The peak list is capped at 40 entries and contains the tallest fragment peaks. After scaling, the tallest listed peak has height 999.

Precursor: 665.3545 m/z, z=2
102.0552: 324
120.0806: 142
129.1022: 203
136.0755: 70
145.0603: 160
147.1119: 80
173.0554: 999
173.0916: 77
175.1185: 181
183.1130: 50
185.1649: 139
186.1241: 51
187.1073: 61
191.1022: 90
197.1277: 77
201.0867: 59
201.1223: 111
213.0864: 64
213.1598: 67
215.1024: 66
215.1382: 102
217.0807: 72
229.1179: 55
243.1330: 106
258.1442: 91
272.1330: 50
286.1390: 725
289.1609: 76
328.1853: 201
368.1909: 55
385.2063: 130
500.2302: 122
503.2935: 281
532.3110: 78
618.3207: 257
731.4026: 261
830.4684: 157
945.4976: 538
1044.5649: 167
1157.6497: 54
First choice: (carb)-ELVDVIDTLNR
Estimated confidence: strong, 90%
Other possibilities: nothing close
Modifications: carbamylation on the N-terminus
Mass error: +0.6 ppm
Matched intensity: 83%
Cleavages seen: 9 of 10
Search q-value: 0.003
Protein match: Uncharacterized protein (PCOR1329_LOCUS31352, A0ABN9SPE9)
Protein positions: 179-189
Order taken from the database: T8-L9
Peak identities:
173.0554,b1
286.1390,b2
945.4976,y8
102.0552,Imm-E
503.2935,y4
731.4026,y6
618.3207,y5
328.1853,internal LVD
175.1185,y1
1044.5649,y9
145.0603,a1
830.4684,y7
185.1649,internal LV-CO
385.2063,b3
500.2302,b4
201.1223,internal ID-CO
215.1382,internal TL
258.1442,a2
197.1277,internal TL-H2O
289.1609,y2
217.0807,internal DT
213.1598,internal LV
215.1024,internal VD
187.1073,internal VD-CO
229.1179,internal ID
1157.6497,y10
272.1330,y2-NH3

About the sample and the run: The sample derives from Prorocentrum donghaiense. Sample conditions: material: cells (field phytoplankton); setting: coastal sea, dinoflagellate bloom area; extract: tryptic peptides, high-pH reversed-phase fraction. The peptides result from digestion with trypsin. Fragmentation by HCD; spectra measured on Q Exactive HF.